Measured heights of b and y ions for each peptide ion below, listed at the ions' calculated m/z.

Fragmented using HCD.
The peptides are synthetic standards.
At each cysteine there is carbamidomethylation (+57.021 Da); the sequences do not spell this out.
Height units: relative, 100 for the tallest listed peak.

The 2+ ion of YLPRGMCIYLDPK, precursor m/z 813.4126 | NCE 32
- x=147.1128 y=11 "y1+"
- x=244.1656 y=100 "y2+"
- x=277.1547 y=3 "b2+"
- x=359.1925 y=3 "y3+"
- x=439.7042 y=2 "b7++"
- x=472.2766 y=1 "y4+"
- x=530.3085 y=2 "b4+"
- x=635.3399 y=1 "y5+"
- x=675.3389 y=1 "y11++"
- x=878.4011 y=4 "b7+"
- x=991.4852 y=7 "b8+"
- x=1154.5486 y=7 "b9+"
- x=1252.6177 y=2 "y10+"
- x=1267.6326 y=4 "b10+"
- x=1382.6595 y=80 "b11+"

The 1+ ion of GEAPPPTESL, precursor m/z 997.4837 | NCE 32
- x=187.0713 y=2 "b2+"
- x=258.1085 y=5 "b3+"
- x=355.1612 y=4 "b4+"
- x=452.2140 y=4 "b5+"
- x=546.2770 y=10 "y5+"
- x=643.3297 y=69 "y6+"
- x=650.3144 y=1 "b7+"
- x=740.3825 y=100 "y7+"
- x=779.3570 y=3 "b8+"
- x=811.4196 y=5 "y8+"

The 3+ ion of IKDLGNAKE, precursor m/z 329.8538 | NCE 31
- x=148.0604 y=51 "y1+"
- x=179.1103 y=5 "b3++"
- x=242.1863 y=15 "b2+"
- x=276.1554 y=100 "y2+"
- x=347.1925 y=79 "y3+"
- x=357.2133 y=59 "b3+"
- x=437.7351 y=35 "y8++"
- x=461.2354 y=36 "y4+"
- x=518.2569 y=32 "y5+"
- x=527.3188 y=7 "b5+"
- x=631.3409 y=24 "y6+"
- x=746.3679 y=33 "y7+"

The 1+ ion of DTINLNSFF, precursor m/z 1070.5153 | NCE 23
- x=217.0819 y=2 "b2+"
- x=313.1547 y=6 "y2+"
- x=330.1660 y=6 "b3+"
- x=400.1867 y=3 "y3+"
- x=444.2089 y=56 "b4+"
- x=514.2296 y=19 "y4+"
- x=557.2930 y=100 "b5+"
- x=627.3137 y=24 "y5+"
- x=671.3359 y=48 "b6+"
- x=741.3566 y=63 "y6+"
- x=758.3679 y=85 "b7+"
- x=854.4407 y=9 "y7+"
- x=905.4363 y=57 "b8+"

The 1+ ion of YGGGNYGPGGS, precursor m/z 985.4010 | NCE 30
- x=278.1135 y=25 "b3+"
- x=317.1456 y=99 "y4+"
- x=335.1350 y=43 "b4+"
- x=374.1670 y=100 "y5+"
- x=449.1779 y=48 "b5+"
- x=612.2413 y=33 "b6+"
- x=651.2733 y=68 "y7+"
- x=669.2627 y=44 "b7+"
- x=765.3162 y=23 "y9+"

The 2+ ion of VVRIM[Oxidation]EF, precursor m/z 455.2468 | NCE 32
- x=166.0863 y=100 "y1+"
- x=199.1441 y=9 "b2+"
- x=295.1288 y=3 "y2+"
- x=308.1860 y=15 "b5++"
- x=355.2452 y=25 "b3+"
- x=372.7073 y=2 "b6++"
- x=442.1642 y=3 "y3+"
- x=468.3293 y=14 "b4+"
- x=615.3647 y=51 "b5+"
- x=711.3494 y=46 "y5+"
- x=744.4073 y=47 "b6+"
- x=810.4178 y=34 "y6+"

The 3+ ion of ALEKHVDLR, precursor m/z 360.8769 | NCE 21
- x=175.1190 y=3 "y1+"
- x=185.1284 y=19 "b2+"
- x=251.6528 y=8 "y4++"
- x=288.2030 y=58 "y2+"
- x=290.1661 y=8 "b5++"
- x=320.1823 y=28 "y5++"
- x=384.2298 y=22 "y6++"
- x=397.2138 y=8 "b7++"
- x=403.2299 y=28 "y3+"
- x=448.7511 y=100 "y7++"
- x=502.2984 y=19 "y4+"
- x=505.2931 y=61 "y8++"
- x=579.3250 y=6 "b5+"
- x=639.3573 y=22 "y5+"

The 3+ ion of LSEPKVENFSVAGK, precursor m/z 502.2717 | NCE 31
- x=147.1128 y=4 "y1+"
- x=201.1234 y=13 "b2+"
- x=204.1343 y=15 "y2+"
- x=275.1714 y=19 "y3+"
- x=374.2398 y=8 "y4+"
- x=461.2718 y=14 "y5+"
- x=539.7982 y=11 "y10++"
- x=588.3246 y=100 "y11++"
- x=608.3402 y=7 "y6+"
- x=652.8459 y=4 "y12++"
- x=696.3619 y=54 "y13++"
- x=722.3832 y=8 "y7+"
- x=783.4247 y=2 "b7+"
- x=851.4258 y=15 "y8+"
- x=897.4677 y=5 "b8+"
- x=950.4942 y=22 "y9+"
- x=1078.5891 y=4 "y10+"
- x=1175.6418 y=5 "y11+"

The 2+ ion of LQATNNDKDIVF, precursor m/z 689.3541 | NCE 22
- x=166.0863 y=30 "y1+"
- x=242.1499 y=45 "b2+"
- x=265.1547 y=53 "y2+"
- x=313.1870 y=13 "b3+"
- x=414.2347 y=4 "b4+"
- x=500.7383 y=19 "b9++"
- x=557.2804 y=55 "b10++"
- x=606.8146 y=100 "b11++"
- x=632.8120 y=6 "y11++"
- x=736.3876 y=4 "y6+"
- x=850.4305 y=3 "y7+"
- x=885.4424 y=3 "b8+"
- x=964.4734 y=7 "y8+"
- x=1000.4694 y=16 "b9+"
- x=1065.5211 y=11 "y9+"
- x=1113.5535 y=70 "b10+"
- x=1136.5582 y=31 "y10+"
- x=1212.6219 y=20 "b11+"